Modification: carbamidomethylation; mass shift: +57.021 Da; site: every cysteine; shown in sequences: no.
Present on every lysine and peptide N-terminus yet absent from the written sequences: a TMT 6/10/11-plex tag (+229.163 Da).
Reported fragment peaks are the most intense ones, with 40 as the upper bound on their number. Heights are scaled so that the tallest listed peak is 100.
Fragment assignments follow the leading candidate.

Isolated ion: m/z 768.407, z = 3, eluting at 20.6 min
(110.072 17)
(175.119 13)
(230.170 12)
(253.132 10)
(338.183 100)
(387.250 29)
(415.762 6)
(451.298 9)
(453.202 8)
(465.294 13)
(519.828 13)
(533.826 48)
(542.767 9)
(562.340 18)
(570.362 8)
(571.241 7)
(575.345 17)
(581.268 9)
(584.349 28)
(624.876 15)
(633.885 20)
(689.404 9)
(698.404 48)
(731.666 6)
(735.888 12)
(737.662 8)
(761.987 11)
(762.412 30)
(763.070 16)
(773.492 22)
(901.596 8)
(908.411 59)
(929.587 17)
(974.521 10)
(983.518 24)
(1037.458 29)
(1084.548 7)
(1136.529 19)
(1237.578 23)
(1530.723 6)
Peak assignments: {"y1": 175.119, "y2": 338.183, "y5": 581.268, "y8": 908.411, "y9": 1037.458, "y10": 1136.529, "y11": 1237.578, "y14": 1530.723, "b3": 773.492, "b3^2+": 387.250, "b4^2+": 415.762, "b5": 929.587, "b5^2+": 465.294, "b6^2+": 533.826, "b7^2+": 584.349, "b8^2+": 633.885, "b9^2+": 698.404, "b15^2+": 983.518, "b7-H2O^2+": 575.345, "b8-H2O^2+": 624.876, "b9-H2O^2+": 689.404, "b15-H2O^2+": 974.521, "immonium H": 110.072, "intact tag": 230.170}
Candidates:
1. KADGVHTVEPTEAGDYR, probability 99%
Modified residues: only the fixed ones
Monoisotopic mass: 2302.1959 Da
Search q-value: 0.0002
Taxon: Rattus norvegicus
Observed mass: 2302.199 Da
Residues whose order the peaks leave open: K1-D3, P10-E12, A13-D15

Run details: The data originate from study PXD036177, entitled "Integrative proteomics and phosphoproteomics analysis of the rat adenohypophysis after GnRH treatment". In terms of species, the sample is from Rattus norvegicus. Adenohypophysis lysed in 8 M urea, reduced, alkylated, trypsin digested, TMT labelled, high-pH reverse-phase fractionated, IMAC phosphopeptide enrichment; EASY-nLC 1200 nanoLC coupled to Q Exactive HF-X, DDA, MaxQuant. Experimental condition: material: adenohypophysis; multiplexed conditions: negative control and GnRH (gonadorelin) treated. enzyme=trypsin. Fragment ions were generated by HCD.